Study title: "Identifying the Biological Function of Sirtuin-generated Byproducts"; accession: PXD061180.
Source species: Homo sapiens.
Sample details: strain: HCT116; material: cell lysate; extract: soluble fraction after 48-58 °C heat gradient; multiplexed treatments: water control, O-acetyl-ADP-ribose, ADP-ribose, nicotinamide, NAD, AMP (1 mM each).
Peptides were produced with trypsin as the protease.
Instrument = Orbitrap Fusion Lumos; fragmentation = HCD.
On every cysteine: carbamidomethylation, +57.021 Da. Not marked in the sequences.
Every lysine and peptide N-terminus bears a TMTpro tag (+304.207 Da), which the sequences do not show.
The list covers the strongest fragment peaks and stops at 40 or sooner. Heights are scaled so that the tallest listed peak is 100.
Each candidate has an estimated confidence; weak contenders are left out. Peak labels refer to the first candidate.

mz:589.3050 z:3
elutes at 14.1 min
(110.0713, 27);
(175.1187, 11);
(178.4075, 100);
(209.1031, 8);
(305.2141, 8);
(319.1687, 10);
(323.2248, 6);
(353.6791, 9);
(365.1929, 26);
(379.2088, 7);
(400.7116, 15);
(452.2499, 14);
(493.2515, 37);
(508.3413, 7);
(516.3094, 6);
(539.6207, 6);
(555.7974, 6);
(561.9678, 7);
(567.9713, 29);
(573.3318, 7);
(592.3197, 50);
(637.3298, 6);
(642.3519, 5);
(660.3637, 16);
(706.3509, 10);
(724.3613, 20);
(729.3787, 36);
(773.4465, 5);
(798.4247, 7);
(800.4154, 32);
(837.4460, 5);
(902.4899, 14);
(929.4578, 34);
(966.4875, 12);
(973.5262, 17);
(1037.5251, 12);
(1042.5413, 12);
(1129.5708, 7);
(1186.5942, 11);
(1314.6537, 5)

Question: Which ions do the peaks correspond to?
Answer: immonium H (110.0713); y_1 (175.1187); int. AH (209.1031); tag ion (305.2141); y_6++ (365.1929); y_3 (379.2088); y_7++ (400.7116); b_1 (452.2499); y_4 (493.2515); b_2-CH4SO (516.3094); parent-CH4SO+++ (567.9713); b_3-CH4SO (573.3318); y_5 (592.3197); b_3 (637.3298); b_4-CH4SO (660.3637); b_4-H2O (706.3509); b_4 (724.3613); y_6 (729.3787); b_5-CH4SO (773.4465); y_7 (800.4154); b_5 (837.4460); b_6-CH4SO (902.4899); y_8 (929.4578); b_6 (966.4875); b_7-CH4SO (973.5262); b_7 (1037.5251); y_9 (1042.5413); y_10 (1129.5708); y_11 (1186.5942); y_12 (1314.6537)

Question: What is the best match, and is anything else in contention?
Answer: M[Oxidation]QGSLEAHVNGFR (near certain)

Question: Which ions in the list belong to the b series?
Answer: b1, b3, b4, b5, b6 and b7.